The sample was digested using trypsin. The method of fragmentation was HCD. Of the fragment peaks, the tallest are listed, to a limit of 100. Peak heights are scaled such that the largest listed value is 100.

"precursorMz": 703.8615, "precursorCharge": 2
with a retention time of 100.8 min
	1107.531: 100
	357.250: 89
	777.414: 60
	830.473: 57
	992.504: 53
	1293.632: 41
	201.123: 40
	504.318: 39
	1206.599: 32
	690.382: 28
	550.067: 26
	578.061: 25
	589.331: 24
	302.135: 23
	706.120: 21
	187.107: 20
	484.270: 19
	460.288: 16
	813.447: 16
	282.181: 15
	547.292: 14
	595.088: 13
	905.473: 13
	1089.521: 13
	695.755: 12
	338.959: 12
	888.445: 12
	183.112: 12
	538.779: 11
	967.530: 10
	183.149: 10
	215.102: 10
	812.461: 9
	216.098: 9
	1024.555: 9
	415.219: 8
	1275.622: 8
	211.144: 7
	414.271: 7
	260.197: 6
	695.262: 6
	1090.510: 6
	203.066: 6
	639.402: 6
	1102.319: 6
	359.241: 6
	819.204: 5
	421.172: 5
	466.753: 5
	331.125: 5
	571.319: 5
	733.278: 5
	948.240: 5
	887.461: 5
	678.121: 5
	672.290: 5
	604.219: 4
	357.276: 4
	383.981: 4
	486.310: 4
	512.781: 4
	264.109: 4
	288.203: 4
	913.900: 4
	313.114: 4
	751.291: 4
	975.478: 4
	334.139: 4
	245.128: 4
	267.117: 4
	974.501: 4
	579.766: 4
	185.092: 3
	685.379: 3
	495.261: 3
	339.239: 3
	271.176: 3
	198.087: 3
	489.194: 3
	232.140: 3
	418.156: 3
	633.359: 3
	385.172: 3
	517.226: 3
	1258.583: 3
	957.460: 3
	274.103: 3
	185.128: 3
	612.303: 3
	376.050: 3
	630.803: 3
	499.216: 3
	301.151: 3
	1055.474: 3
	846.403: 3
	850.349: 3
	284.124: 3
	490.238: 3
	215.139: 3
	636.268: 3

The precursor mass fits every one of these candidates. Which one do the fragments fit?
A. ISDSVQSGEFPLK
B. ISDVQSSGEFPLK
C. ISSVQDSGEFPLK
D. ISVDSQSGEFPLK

ISVDSQSGEFPLK, candidate D. How many b and y ions match? 10 for A, 11 for B, 9 for C and 13 for D.

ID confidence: confident
Ions assigned:
- y2, 260.20
- y3, 357.25
- y4, 504.32
- y5, 633.36
- y6, 690.38
- y7, 777.41
- y8, 905.47
- y9, 992.50
- y10, 1107.53
- y11, 1206.60
- y12, 1293.63
- b2, 201.12
- b4, 415.22
- y3-H2O, 339.24
- y4-H2O, 486.31
- y8-H2O, 887.46
- y8-NH3, 888.45
- y9-H2O, 974.50
- y9-NH3, 975.48
- y10-H2O, 1089.52
- y10-NH3, 1090.51
- y12-H2O, 1275.62
- b2-H2O, 183.11
- b3-H2O, 282.18
- b6-H2O, 612.30
- int PL-CO, 183.15
- int SV, 187.11
- int SQ-H2O, 198.09
- int DS, 203.07
- int PL, 211.14
- int VD, 215.10
- int SQ, 216.10
- int FP, 245.13
- int SGE, 274.10
- int SVD-H2O, 284.12
- int SVD, 302.14
- int DSQ-H2O, 313.11
- int DSQ, 331.13
- int GEF, 334.14
- int DSQS, 418.16
- int SGEF, 421.17